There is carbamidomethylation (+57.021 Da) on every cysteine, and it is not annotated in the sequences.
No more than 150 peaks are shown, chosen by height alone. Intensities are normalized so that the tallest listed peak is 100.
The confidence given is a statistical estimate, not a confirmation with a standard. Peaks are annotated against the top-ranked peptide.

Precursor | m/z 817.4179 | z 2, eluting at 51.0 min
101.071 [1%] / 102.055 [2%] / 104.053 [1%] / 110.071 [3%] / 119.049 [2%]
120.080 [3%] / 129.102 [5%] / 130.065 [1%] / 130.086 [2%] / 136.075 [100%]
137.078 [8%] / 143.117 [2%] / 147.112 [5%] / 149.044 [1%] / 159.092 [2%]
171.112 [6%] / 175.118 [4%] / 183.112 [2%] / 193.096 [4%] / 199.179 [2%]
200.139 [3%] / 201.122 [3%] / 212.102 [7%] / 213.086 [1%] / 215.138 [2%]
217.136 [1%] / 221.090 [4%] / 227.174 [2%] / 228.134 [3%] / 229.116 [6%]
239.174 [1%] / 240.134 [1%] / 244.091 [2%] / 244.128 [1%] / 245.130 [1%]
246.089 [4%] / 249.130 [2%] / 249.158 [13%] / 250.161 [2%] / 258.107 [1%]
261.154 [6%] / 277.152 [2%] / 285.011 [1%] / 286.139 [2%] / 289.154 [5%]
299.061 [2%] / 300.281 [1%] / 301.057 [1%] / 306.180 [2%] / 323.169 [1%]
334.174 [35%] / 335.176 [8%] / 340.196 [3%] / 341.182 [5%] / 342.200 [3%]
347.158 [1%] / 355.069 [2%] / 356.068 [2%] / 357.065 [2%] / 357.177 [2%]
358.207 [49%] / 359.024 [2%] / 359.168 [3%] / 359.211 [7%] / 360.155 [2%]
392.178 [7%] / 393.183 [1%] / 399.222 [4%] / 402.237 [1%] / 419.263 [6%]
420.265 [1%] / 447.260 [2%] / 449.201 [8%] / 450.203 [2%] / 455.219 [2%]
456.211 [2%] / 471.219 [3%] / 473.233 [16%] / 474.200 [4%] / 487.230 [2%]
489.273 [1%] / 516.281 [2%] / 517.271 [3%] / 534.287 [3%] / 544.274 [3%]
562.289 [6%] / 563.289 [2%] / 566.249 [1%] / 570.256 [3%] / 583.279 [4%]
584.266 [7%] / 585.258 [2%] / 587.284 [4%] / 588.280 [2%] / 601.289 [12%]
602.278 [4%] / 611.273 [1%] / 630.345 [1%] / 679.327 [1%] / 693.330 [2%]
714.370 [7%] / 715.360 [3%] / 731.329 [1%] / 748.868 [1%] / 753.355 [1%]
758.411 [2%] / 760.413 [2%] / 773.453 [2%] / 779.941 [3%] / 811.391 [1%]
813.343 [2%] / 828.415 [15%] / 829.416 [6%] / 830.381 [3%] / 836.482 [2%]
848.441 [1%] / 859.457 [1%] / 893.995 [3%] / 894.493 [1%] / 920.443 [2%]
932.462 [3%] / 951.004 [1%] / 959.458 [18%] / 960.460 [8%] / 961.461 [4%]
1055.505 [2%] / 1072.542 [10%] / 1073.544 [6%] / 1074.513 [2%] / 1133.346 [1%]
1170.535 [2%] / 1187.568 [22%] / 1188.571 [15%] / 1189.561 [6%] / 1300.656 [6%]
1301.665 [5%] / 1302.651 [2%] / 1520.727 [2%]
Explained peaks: 147.112 [y1 +K]; 261.154 [y2 +N]; 358.207 [y3 +P]; 473.233 [y4 +D]; 601.289 [y5 +Q]; 714.370 [y6 +I]; 828.415 [y7 +N]; 959.458 [y8 +M]; 1072.542 [y9 +L]; 1187.568 [y10 +D]; 1300.656 [y11 +I]; 1520.727 [y13 +GY]; 171.112 [b2 +LG]; 334.174 [b3 +Y]; 447.260 [b4 +I]; 562.289 [b5 +D]; 920.443 [b8 +LMN]; 129.102 [y1-H2O]; 130.086 [y1-NH3]; 244.128 [y2-NH3]; 340.196 [y3-H2O]; 341.182 [y3-NH3]; 455.219 [y4-H2O]; 456.211 [y4-NH3]; 583.279 [y5-H2O]; 584.266 [y5-NH3]; 811.391 [y7-NH3]; 1055.505 [y9-NH3]; 1170.535 [y10-NH3]; 544.274 [b5-H2O]; 143.117 [a2]; 306.180 [a3]; 419.263 [a4]; 534.287 [a5]; 193.096 [GY-CO internal]; 200.139 [NI-CO internal]; 201.122 [ID-CO internal]; 212.102 [PN internal]; 213.086 [DP internal]; 217.136 [LM-CO internal]; 221.090 [GY internal]; 228.134 [NI internal]; 229.116 [ID internal]; 244.091 [QD internal]; 245.130 [LM internal]; 246.089 [MN internal]; 249.158 [YI-CO internal]; 277.152 [YI internal]; 342.200 [IDL internal]; 357.177 [IQD internal]; 360.155 [DLM internal]; 392.178 [YID internal]; 449.201 [GYID internal]; 471.219 [NIQD internal]; 474.200 [DLMN internal]; 487.230 [MNIQ internal]; 101.071 [Imm-Q]; 104.053 [Imm-M]; 136.075 [Imm-Y]; 137.078 [Imm-Y isotope]; 250.161 [YI-CO internal isotope]; 335.176 [b3 isotope]; 359.211 [y3 isotope]; 393.183 [YID internal isotope]; 420.265 [a4 isotope]; 450.203 [GYID internal isotope]; 563.289 [b5 isotope]; 829.416 [y7 isotope]; 960.460 [y8 isotope]; 961.461 [y8 2nd isotope]; 1073.544 [y9 isotope]; 1188.571 [y10 isotope]; 1301.665 [y11 isotope]
Candidate sequences: {"LGYIDLMNIQDPNK": "99%"}
PTMs: none | Formula: C72H116N18O23S | Calculated monoisotopic mass: 1632.8181 Da | Intensity explained: 80% | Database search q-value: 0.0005 | Neutral mass: 1632.821 Da

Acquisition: Digestion of the proteins employed trypsin. Data were collected on Q Exactive HF-X.